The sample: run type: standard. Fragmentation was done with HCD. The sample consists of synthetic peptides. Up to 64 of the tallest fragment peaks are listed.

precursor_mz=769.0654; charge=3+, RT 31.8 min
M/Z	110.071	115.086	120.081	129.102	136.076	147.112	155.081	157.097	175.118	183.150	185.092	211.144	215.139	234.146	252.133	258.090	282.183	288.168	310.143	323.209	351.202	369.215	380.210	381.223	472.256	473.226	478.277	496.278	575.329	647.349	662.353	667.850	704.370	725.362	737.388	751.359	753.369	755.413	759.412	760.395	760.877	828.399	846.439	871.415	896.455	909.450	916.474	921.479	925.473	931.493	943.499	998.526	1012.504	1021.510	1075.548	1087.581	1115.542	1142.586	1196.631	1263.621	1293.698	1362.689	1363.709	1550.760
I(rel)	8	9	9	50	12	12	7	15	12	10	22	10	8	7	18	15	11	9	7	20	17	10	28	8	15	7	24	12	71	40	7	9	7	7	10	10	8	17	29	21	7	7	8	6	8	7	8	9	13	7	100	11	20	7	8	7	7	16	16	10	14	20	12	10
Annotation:
147.112,y1
381.223,y3
478.277,y4
575.329,y5
288.168,y5^2
662.353,y6
759.412,y7
380.210,y7^2
846.439,y8
943.499,y9
472.256,y9^2
1196.631,y12
1293.698,y13
647.349,y13^2
1550.760,y15
931.493,y18^2
1087.581,y21^2
755.413,b7
1012.504,b9
1263.621,b12
1362.689,b13
129.102,y1-H2O
925.473,y9-H2O
737.388,b7-H2O
155.081,int. PG
157.097,int. GV
183.150,int. PL-CO
185.092,int. PS
211.144,int. PL
215.139,int. LT
252.133,int. PPG
258.090,int. PC[Carbamidomethyl]
351.202,int. PPGV
496.278,int. PSPLT
110.071,immonium H
Proposed peptides:
* MKPSPLTPC[Carbamidomethyl]PPGVPSPSPPPHK: 0.99
PTMs: carbamidomethylation on C9
Formula: C104H165N27O28S2
Backbone bonds with an ion: 14 of 21
Neutral mass: 2304.174 Da